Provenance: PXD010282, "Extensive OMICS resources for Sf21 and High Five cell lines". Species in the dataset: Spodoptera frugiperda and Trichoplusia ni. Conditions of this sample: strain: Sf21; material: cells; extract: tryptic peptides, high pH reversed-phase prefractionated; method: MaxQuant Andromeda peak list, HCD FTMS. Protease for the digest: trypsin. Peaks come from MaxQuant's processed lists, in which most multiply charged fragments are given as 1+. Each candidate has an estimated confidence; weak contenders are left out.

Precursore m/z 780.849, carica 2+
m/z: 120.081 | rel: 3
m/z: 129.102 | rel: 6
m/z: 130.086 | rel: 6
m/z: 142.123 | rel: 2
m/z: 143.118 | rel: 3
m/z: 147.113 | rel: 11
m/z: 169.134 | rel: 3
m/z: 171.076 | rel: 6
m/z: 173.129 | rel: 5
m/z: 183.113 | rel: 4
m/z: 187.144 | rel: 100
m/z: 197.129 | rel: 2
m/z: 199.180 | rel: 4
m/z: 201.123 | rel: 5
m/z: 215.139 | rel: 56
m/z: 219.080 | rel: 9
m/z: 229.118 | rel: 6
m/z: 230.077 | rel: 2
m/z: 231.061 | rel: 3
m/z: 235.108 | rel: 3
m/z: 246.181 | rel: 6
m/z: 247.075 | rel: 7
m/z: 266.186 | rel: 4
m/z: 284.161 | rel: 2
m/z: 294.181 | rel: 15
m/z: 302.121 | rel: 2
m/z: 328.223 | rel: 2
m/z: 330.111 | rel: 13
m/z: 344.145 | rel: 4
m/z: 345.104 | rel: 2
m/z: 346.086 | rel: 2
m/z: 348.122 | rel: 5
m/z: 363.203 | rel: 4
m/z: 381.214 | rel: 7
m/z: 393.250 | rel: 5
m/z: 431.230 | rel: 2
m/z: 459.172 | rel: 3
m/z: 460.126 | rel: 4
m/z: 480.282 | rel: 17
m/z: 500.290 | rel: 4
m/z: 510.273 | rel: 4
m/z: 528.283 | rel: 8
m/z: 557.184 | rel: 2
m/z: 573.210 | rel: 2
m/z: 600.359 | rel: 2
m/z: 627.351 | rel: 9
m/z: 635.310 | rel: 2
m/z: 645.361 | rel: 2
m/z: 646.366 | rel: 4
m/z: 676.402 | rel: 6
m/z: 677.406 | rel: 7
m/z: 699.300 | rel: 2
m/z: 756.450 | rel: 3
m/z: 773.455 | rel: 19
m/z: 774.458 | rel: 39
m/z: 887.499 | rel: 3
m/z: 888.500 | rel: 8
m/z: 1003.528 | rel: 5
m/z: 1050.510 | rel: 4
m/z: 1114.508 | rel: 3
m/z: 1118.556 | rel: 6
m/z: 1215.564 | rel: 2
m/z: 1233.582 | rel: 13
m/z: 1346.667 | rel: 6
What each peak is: y1+ = 147.113; y2+ = 294.181; y5+ = 699.300; y9+ = 1114.508; b2+ = 247.075; b3+ = 348.122; y1-H2O+ = 129.102; y1-NH3+ = 130.086; y9-CH4SO+ = 1050.510; b3-H2O+ = 330.111; a2+ = 219.080; imm. F = 120.081
Possible peptides:
- DMTVSNTIM(+15.99)EEFK	fairly high
Chemical formula: C65H105N15O25S2 | Monoisotopic mass: 1559.6847 Da | Cleavages seen: 6 of 12 | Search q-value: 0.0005